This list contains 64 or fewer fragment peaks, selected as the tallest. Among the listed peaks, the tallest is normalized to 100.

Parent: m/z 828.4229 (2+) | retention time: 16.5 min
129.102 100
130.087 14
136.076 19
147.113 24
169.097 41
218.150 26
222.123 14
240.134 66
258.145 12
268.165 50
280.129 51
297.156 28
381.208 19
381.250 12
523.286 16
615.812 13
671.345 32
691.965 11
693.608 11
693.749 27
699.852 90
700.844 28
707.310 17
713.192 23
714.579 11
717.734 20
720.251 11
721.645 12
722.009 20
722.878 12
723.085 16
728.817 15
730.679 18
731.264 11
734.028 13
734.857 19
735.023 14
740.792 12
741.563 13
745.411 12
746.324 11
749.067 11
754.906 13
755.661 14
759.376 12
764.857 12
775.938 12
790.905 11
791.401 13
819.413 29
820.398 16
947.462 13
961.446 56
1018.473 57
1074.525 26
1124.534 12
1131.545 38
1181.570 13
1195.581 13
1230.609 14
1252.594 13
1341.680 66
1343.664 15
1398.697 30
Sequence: EKPAVLGH(cam)DEAAYAK [45%] / EKPAVLGHDE(cam)AAYAK [15%] / EKPAVLGHD(cam)EAAYAK [15%]
The peaks do not settle the modification site.
Ions assigned for the first candidate: y1-H2O = 129.102; y1-NH3 = 130.087; imm. Y = 136.076; y1 = 147.113; y2 = 218.150; b2-H2O = 240.134; b2 = 258.145; int. PAV = 268.165; y3 = 381.208; int. PAVL = 381.250; y5 = 523.286; y11++ = 615.812; y13++ = 699.852; y14-H2O++ = 754.906; precursor-H2O++ = 819.413; y8 = 961.446; y10 = 1131.545; y11 = 1230.609; y13 = 1398.697

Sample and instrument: Proteolysis: trypsin. Measured on Q Exactive HF (HCD).